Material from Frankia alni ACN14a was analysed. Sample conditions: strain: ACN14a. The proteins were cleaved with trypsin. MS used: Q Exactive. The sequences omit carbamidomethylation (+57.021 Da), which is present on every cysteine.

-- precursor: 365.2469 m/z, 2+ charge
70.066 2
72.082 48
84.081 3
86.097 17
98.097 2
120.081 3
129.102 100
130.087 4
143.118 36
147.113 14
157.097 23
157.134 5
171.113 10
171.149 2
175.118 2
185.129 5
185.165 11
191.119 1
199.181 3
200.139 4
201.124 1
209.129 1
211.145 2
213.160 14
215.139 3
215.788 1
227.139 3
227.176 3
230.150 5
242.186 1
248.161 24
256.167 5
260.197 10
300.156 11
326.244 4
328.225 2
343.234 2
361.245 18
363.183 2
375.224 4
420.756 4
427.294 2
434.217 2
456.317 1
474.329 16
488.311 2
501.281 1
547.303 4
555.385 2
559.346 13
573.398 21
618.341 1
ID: GVVLLTK
Probability: 0.99
Calculated monoisotopic mass: 728.4796 Da
Mass error: -0.5 ppm
Backbone bonds with an ion: 5 of 6
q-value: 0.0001
From protein: Probable transcriptional regulatory protein FRAAL2138 (FRAAL2138, Q0RNU9)
Location: 139-145
Interpreted peaks: 129.102 a2, 72.082 imm. V, 248.161 y2, 157.097 b2, 573.398 y5, 361.245 y3, 86.097 imm. L/I, 474.329 y4, 213.160 int VL, 147.113 y1, 185.165 int VL-CO, 230.150 y2-H2O, 256.167 b3, 130.087 y1-NH3, 326.244 int VLL, 215.139 int LT, 84.081 imm. K-NH3, 227.176 int LL, 199.181 int LL-CO, 427.294 int VLLT, 343.234 y3-H2O, 555.385 y5-H2O, 328.225 y6-NH3^2, 456.317 y4-H2O